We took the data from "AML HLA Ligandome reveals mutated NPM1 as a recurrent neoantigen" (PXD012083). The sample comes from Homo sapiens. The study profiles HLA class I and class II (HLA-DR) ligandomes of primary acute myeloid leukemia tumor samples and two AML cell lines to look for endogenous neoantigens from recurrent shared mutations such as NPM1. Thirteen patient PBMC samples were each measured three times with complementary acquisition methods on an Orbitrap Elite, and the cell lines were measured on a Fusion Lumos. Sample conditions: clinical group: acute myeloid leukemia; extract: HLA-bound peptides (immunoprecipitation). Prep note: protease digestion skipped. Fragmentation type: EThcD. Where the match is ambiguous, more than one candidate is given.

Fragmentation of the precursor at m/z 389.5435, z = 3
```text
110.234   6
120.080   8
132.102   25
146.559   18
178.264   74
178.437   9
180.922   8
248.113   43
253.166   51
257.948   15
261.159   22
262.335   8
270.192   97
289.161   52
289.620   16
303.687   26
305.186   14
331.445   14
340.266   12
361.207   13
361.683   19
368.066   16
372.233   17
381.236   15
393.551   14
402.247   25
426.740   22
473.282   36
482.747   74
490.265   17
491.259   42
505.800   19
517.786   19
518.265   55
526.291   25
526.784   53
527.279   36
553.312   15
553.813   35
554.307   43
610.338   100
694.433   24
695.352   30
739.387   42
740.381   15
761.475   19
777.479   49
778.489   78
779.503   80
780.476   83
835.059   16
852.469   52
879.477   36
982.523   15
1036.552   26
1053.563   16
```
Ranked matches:
* DRLAHEIEAL: 99%
Mods: none
Chemical formula: C50H83N15O17
Theoretical neutral mass: 1165.6091 Da
Error: -0.4 ppm
Species: Homo sapiens
Measured neutral mass: 1165.609 Da
Annotated peaks: {"y1": 132.102, "y9++": 526.291, "z6": 695.352, "z8": 879.477, "b6++": 361.683, "b8++": 482.747, "b9++": 518.265, "c2": 289.161, "c3": 402.247, "c4": 473.282, "c5": 610.338, "c6": 739.387, "c7": 852.469, "c7++": 426.740, "c8++": 491.259, "c9++": 526.784, "y9-NH3++": 517.786}